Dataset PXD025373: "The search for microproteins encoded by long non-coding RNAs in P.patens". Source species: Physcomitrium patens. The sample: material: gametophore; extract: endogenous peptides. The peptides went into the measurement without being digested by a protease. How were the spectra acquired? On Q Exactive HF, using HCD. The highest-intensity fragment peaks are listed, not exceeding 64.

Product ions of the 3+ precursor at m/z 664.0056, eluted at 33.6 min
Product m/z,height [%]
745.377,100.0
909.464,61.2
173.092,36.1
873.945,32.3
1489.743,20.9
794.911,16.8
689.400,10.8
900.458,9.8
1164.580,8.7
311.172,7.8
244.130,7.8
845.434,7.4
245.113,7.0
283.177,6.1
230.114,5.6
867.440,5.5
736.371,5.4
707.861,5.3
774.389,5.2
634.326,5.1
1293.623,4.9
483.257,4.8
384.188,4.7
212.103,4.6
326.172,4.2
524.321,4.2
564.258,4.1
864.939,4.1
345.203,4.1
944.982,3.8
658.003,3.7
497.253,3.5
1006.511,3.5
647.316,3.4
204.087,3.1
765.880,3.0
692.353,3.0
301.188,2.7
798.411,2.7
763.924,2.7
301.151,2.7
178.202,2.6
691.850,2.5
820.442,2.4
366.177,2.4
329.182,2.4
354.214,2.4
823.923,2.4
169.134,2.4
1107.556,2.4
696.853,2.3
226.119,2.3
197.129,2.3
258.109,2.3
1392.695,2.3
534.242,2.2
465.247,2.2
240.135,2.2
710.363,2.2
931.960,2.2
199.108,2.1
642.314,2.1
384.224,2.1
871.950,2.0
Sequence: TAAGTVPVEGTGEKKHGFFG - near certain, 99%
Modified residues: none; Molecular formula: C89H136N24O28; Theoretical neutral mass: 1988.9956 Da; Precursor error: -0.3 ppm; Bonds covered: 14 of 19; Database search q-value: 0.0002; From protein: Dehydrin (LOC112290692, A0A7I4AP25); Observed mass: 1988.995 Da; Order not fixed by the main ion series: G12-E13, H16-G20
Marked peaks:
m/z 564.258: y5
m/z 692.353: y6
m/z 820.442: y7
m/z 1006.511: y9
m/z 1107.556: y10
m/z 1164.580: y11
m/z 1293.623: y12
m/z 647.316: y12++
m/z 1392.695: y13
m/z 696.853: y13++
m/z 1489.743: y14
m/z 745.377: y14++
m/z 794.911: y15++
m/z 845.434: y16++
m/z 873.945: y17++
m/z 909.464: y18++
m/z 944.982: y19++
m/z 173.092: b2
m/z 244.130: b3
m/z 301.151: b4
m/z 736.371: y14-H2O++
m/z 864.939: y17-H2O++
m/z 900.458: y18-H2O++
m/z 226.119: b3-H2O
m/z 384.188: b5-H2O
m/z 483.257: b6-H2O
m/z 658.003: precursor-H2O+++
m/z 169.134: internal-VP-CO
m/z 197.129: internal-VP
m/z 212.103: internal-AGT-H2O
m/z 230.114: internal-AGT
m/z 326.172: internal-PVE
m/z 329.182: internal-AGTV